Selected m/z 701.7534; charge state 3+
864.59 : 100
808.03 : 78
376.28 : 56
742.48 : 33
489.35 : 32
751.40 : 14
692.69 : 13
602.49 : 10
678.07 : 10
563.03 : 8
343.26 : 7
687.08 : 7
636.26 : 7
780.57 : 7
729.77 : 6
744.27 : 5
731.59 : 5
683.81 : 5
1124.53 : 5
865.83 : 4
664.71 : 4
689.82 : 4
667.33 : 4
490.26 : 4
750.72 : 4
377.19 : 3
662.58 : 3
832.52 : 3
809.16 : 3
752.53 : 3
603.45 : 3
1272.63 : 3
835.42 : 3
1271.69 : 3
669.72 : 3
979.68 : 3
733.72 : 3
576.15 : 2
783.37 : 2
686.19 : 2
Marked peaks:
mz,ion
376.28,y1
489.35,y2
602.49,y3
731.59,y4
979.68,y6
662.58,y9^2
343.26,b1
667.33,b4
780.57,b5
1124.53,b8
563.03,b8^2
1271.69,b9
687.08,b10^2
751.40,b11^2
808.03,b12^2
864.59,b13^2
678.07,b10-H2O^2
742.48,b11-H2O^2
377.19,y1 isotope
603.45,y3 isotope
Match: (+229.16)-IPQVLSQEFTELLK(+229.16)
Reliability: 0.99
Formula: C92[13C]8H165N19[15N]2O27; Theoretical neutral mass: 2102.2393 Da; Precursor mass error: -0.4 ppm; Cleavages seen: 9 of 13; Protein match: Wee1-like protein kinase (WEE1, P30291); Residues: 534-547; Order taken from the database: P2-V4, S6-E8

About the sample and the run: Organism: Homo sapiens. Recorded for this sample: fraction: 2. The peptides come from proteins digested with trypsin. Instrument: Orbitrap Fusion Lumos, CID. Expect fragment mass errors of up to 0.5 m/z.